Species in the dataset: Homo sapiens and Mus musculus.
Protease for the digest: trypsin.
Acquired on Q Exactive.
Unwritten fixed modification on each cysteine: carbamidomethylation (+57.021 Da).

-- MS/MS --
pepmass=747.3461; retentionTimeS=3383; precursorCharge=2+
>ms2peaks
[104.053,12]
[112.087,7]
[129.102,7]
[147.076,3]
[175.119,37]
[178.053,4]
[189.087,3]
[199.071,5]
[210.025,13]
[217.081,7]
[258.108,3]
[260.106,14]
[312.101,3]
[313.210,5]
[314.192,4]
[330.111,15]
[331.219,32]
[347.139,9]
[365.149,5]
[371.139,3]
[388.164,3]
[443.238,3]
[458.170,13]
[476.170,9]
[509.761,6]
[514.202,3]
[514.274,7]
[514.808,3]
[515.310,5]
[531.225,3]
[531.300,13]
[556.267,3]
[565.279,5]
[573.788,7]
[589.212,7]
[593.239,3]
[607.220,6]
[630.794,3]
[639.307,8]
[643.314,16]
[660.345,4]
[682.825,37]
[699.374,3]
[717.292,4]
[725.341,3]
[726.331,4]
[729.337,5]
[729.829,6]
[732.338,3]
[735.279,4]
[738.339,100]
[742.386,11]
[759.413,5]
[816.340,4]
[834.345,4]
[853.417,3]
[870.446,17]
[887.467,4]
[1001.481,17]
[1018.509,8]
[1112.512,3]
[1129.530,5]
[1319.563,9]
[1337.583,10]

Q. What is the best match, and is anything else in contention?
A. ESMQMQVEAERR - very strong

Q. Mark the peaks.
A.
175.12 y1 +R
331.22 y2 +R
531.30 y4 +AE
660.35 y5 +E
759.41 y6 +V
887.47 y7 +Q
1018.51 y8 +M
509.76 y8^2
573.79 y9^2 +Q
639.31 y10^2 +M
682.83 y11^2 +S
217.08 b2 +ES
607.22 b5 +MQM
735.28 b6 +Q
834.35 b7 +V
1319.56 b11
313.21 y2-18
314.19 y2-17
443.24 y3-17
514.27 y4-17
643.31 y5-17
742.39 y6-17
870.45 y7-17
1001.48 y8-17
1129.53 y9-17
565.28 y9-17^2
630.79 y10-17^2
199.07 b2-18
330.11 b3-18
458.17 b4-18
589.21 b5-18
816.34 b7-18
189.09 a2
738.34 precursor-18^2
260.11 int MQ
347.14 int SMQ
388.16 int QMQ
104.05 imm M
112.09 imm R-17

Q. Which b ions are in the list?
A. b2, b5, b6, b7 and b11.

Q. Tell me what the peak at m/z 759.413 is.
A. The signal at m/z 759.413 corresponds to y6, namely the last 6 residues (VEAERR), charge 1+.

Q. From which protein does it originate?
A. Stomatin-like protein 2, mitochondrial (STOML2, Q9UJZ1, Homo sapiens), residues 188 to 199 (not unique: other genes encoding it, 1).

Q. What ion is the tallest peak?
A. Ion precursor-18^2 is the peak at m/z 738.339: the whole peptide after loss of water.